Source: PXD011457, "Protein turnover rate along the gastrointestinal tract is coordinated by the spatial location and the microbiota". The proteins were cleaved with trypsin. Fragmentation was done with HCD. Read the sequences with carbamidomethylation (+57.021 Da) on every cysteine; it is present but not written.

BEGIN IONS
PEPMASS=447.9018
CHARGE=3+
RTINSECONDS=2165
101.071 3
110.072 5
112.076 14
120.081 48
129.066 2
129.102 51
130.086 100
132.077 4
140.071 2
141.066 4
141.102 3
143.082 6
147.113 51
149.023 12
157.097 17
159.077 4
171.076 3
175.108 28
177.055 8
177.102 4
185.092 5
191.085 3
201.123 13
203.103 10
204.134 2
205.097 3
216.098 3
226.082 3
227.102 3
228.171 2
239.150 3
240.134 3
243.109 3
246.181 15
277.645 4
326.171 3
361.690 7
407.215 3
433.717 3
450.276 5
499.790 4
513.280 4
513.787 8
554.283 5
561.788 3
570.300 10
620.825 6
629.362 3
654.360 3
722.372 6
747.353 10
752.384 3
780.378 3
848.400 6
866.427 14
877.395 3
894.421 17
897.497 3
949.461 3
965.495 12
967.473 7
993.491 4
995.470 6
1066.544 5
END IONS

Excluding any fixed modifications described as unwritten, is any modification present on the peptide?
The answer is no.

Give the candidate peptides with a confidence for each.
TTNQSRGFGFVK
P(correct): 99%

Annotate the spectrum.
147.113 y1+; 246.181 y2+; 450.276 y4+; 654.360 y6+; 897.497 y8+; 513.280 y9++; 570.300 y10++; 620.825 y11++; 203.103 b2+; 129.102 y1-H2O+; 130.086 y1-NH3+; 228.171 y2-H2O+; 561.788 y10-NH3++; 185.092 b2-H2O+; 175.108 a2+; 177.102 int GF-CO; 205.097 int GF; 216.098 int TN; 243.109 int NQ; 101.071 Imm-Q; 120.081 Imm-F

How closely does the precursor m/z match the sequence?
The calculated m/z is 447.9018, so the error is -0.1 ppm.

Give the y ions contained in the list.
y1, y2, y4, y6, y8, y9, y10 and y11.

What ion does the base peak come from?
Peak at m/z 130.086, assigned y1-NH3+: the last residue (K), charge 1+ after loss of ammonia.

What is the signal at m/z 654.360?
At m/z 654.360: y6+, corresponding to the last 6 residues (GFGFVK), charge 1+.